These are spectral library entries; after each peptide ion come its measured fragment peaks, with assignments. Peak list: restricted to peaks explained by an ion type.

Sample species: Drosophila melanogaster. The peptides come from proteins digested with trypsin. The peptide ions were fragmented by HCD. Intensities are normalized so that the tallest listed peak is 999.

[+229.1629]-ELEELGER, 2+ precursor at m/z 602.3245
102.055	335	immonium E
112.087	174	immonium R-NH3
143.118	62	int(LG-CO)
158.093	427	y1-NH3
159.076	109	int(GE-CO)
171.113	83	int(LG)
175.119	999	y1
187.071	239	int(GE)
215.139	133	int(LE-CO)
225.123	70	int(LE-H2O)
230.170	953	whole tag
241.082	97	int(EE-H2O)
243.134	379	int(LE)
259.092	137	int(EE)
287.135	66	y2-NH3
300.155	58	int(ELG)
304.162	51	y2
331.217	275	a1
344.156	149	y3-NH3
354.165	80	int(LEE-H2O)
359.212	509	b1
361.183	95	y3
372.176	262	int(LEE)
444.302	129	a2
457.240	102	y4-NH3
472.297	278	b2
474.267	361	y4
573.344	127	a3
702.388	215	a4
730.383	611	b4
732.354	61	y6
845.437	183	y7
900.490	74	b6
Probability correct: 0.99

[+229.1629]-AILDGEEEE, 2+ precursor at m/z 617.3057
148.061	643	y1
230.170	621	whole tag
259.093	688	y2-H2O
273.213	135	a1
301.207	594	b1
386.297	251	a2
414.292	834	b2
499.383	71	a3
527.377	458	b3
642.404	999	b4
699.425	574	b5
800.473	626	a6
828.468	708	b6
929.517	137	a7
957.510	211	b7
Probability correct: 0.99